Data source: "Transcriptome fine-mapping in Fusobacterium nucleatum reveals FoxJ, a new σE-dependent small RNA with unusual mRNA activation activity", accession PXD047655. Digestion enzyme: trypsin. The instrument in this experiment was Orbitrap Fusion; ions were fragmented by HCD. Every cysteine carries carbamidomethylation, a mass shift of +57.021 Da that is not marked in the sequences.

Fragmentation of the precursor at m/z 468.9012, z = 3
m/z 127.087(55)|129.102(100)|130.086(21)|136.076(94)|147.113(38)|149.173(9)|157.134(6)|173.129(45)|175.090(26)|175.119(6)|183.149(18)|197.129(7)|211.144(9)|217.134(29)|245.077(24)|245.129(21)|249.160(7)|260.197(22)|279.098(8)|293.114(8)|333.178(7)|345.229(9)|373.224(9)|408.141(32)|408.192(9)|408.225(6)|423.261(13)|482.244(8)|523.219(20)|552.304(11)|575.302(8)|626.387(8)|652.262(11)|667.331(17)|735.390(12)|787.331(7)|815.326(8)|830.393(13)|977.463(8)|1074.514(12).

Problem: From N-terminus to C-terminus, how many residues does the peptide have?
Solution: Residues: 11.

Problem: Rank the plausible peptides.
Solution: AMKPFYDEYIK [very high]

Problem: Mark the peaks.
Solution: y(1)-H2O at 129.102, y(1)-NH3 at 130.086, Imm-Y at 136.076, y(1) at 147.113, a(2) at 175.090, y(2) at 260.197, internal-KPF at 373.224, internal-YDE at 408.141, internal-PFY at 408.192, y(3) at 423.261, internal-PFYD at 523.219, y(4) at 552.304, b(5) at 575.302, internal-PFYDE at 652.262, y(5) at 667.331, internal-PFYDEY at 815.326, y(6) at 830.393, y(7) at 977.463, y(8) at 1074.514